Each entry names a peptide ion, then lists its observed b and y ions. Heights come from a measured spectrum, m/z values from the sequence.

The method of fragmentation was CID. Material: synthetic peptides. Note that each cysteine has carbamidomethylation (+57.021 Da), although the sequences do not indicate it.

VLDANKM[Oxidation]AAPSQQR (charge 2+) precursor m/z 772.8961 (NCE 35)
303.178   30 (y2), 328.187   35 (b3),
379.201   5 (y7^2), 399.224   23 (b4),
430.221   8 (b8^2), 431.236   30 (y3),
513.267   65 (b5), 514.266   14 (b10^2),
516.766   39 (y9^2), 518.268   31 (y4),
573.788   62 (y10^2), 609.306   352 (y11^2),
615.321   999 (y5), 621.811   6 (b12^2),
641.362   84 (b6), 666.820   264 (y12^2),
686.358   300 (y6), 723.362   81 (y13^2),
757.395   329 (y7), 788.397   55 (b7),
859.434   82 (b8), 904.431   363 (y8),
930.471   306 (b9), 1027.524   11 (b10),
1032.526   99 (y9), 1114.556   11 (b11),
1146.568   51 (y10), 1217.606   14 (y11),
1242.615   17 (b12), 1332.632   24 (y12),
1370.673   25 (b13)

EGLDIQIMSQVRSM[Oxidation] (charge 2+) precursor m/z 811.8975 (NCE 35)
253.085   41 (y2), 300.155   10 (b3),
409.186   500 (y3), 415.182   78 (b4),
484.239   10 (y8^2), 508.255   447 (y4),
528.266   106 (b5), 548.268   27 (y9^2),
604.810   21 (y10^2), 636.313   268 (y5),
656.325   178 (b6), 662.323   84 (y11^2),
685.858   61 (b12^2), 718.865   24 (y12^2),
723.345   807 (y6), 729.375   102 (b13^2),
747.376   68 (y13^2), 769.409   313 (b7),
854.386   999 (y7), 900.450   223 (b8),
967.470   564 (y8), 987.482   89 (b9),
1095.529   659 (y9), 1115.540   177 (b10),
1208.613   101 (y10), 1214.609   366 (b11),
1323.640   49 (y11), 1370.710   185 (b12),
1457.742   32 (b13)

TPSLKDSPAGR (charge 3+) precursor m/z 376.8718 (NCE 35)
116.574   2 (y2^2), 175.119   19 (y1),
199.108   289 (b2), 200.619   347 (y4^2),
232.140   90 (y2), 244.135   78 (y5^2),
264.163   9 (b5^2), 286.140   15 (b3),
301.648   6 (y6^2), 303.178   224 (y3),
321.676   79 (b6^2), 365.193   517 (b7^2),
365.696   229 (y7^2), 399.224   30 (b4),
400.230   316 (y4), 413.719   60 (b8^2),
422.238   101 (y8^2), 449.237   35 (b9^2),
465.754   999 (y9^2), 477.748   3 (b10^2),
487.262   99 (y5), 514.280   328 (y10^2),
527.319   28 (b5), 602.289   82 (y6),
642.346   30 (b6), 729.378   64 (b7),
730.384   41 (y7), 826.430   1 (b8),
843.468   1 (y8)

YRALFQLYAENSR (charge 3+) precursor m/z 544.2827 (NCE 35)
175.119   38 (y1), 196.108   1 (b3^2),
253.122   17 (y4^2), 262.151   30 (y2),
288.640   44 (y5^2), 320.172   10 (b2),
326.184   18 (b5^2), 370.172   325 (y6^2),
376.194   176 (y3), 390.214   171 (b6^2),
391.209   50 (b3), 426.714   135 (y7^2),
446.756   421 (b7^2), 490.743   53 (y8^2),
504.293   55 (b4), 505.237   453 (y4),
528.287   999 (b8^2), 563.806   400 (b9^2),
564.278   400 (y9^2), 576.274   672 (y5),
620.820   16 (y10^2), 628.327   167 (b10^2),
651.361   40 (b5), 656.338   12 (y11^2),
685.349   47 (b11^2), 728.865   49 (b12^2),
734.389   8 (y12^2), 739.337   507 (y6),
779.420   130 (b6), 852.421   116 (y7),
892.504   216 (b7), 980.480   4 (y8),
1055.567   20 (b8), 1126.604   3 (b9),
1127.548   4 (y9)

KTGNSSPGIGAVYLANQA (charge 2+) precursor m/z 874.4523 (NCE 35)
332.156   91 (y3), 401.214   21 (b4),
403.194   87 (y4), 421.722   6 (b9^2),
485.751   4 (b11^2), 488.246   62 (b5),
516.278   147 (y5), 535.285   7 (b12^2),
575.278   344 (b6), 672.331   54 (b7),
673.359   40 (b14^2), 679.341   332 (y6),
708.878   45 (b15^2), 729.353   41 (b8),
765.899   101 (b16^2), 778.409   105 (y7),
829.928   999 (b17^2), 842.437   625 (b9),
849.446   78 (y8), 899.458   56 (b10),
906.468   211 (y9), 970.495   139 (b11),
1019.552   24 (y10), 1069.564   593 (b12),
1076.573   23 (y11), 1173.626   488 (y12),
1232.627   283 (b13), 1260.658   55 (y13),
1345.711   340 (b14), 1347.690   50 (y14),
1416.748   296 (b15), 1461.733   3 (y15),
1518.755   9 (y16), 1530.791   106 (b16),
1619.802   2 (y17)

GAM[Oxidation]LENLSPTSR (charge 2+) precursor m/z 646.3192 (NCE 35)
262.151   21 (y2), 276.101   50 (b3),
363.199   16 (y3), 389.185   39 (b4),
452.230   1 (y8^2), 460.251   843 (y4),
508.772   4 (y9^2), 518.228   144 (b5),
547.283   999 (y5), 582.290   181 (y10^2),
617.808   18 (y11^2), 632.271   72 (b6),
660.367   168 (y6), 745.355   438 (b7),
774.410   344 (y7), 832.387   373 (b8),
903.453   178 (y8), 929.440   8 (b9),
1016.537   108 (y9), 1030.487   16 (b10),
1117.519   20 (b11), 1163.573   2 (y10)

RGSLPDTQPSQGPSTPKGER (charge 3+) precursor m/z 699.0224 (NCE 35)
214.130   3 (b2), 245.143   6 (y4^2),
256.153   9 (b5^2), 301.162   16 (b3),
304.162   7 (y2), 344.193   27 (y6^2),
361.183   73 (y3), 364.190   72 (b7^2),
414.246   179 (b4), 428.220   21 (b8^2),
436.235   95 (y8^2), 464.746   139 (y9^2),
476.746   21 (b9^2), 489.278   25 (y4),
511.299   31 (b5), 520.262   105 (b10^2),
528.775   44 (y10^2), 572.291   56 (y11^2),
584.291   49 (b11^2), 586.331   250 (y5),
612.802   222 (b12^2), 620.818   999 (y12^2),
626.326   425 (b6), 661.328   47 (b13^2),
684.847   130 (y13^2), 687.378   438 (y6),
704.844   10 (b14^2), 727.373   110 (b7),
735.371   330 (y14^2), 755.368   31 (b15^2),
774.410   45 (y7), 803.895   5 (b16^2),
841.411   35 (y16^2), 855.432   948 (b8),
871.463   297 (y8), 896.453   23 (b18^2),
928.485   395 (y9), 941.469   9 (y18^2),
952.485   41 (b9), 960.974   267 (b19^2),
969.979   36 (y19^2), 1039.517   104 (b10),
1056.543   71 (y10), 1143.575   47 (y11),
1167.575   90 (b11), 1224.597   71 (b12),
1240.628   156 (y12), 1321.650   2 (b13),
1408.682   6 (b14), 1509.729   15 (b15)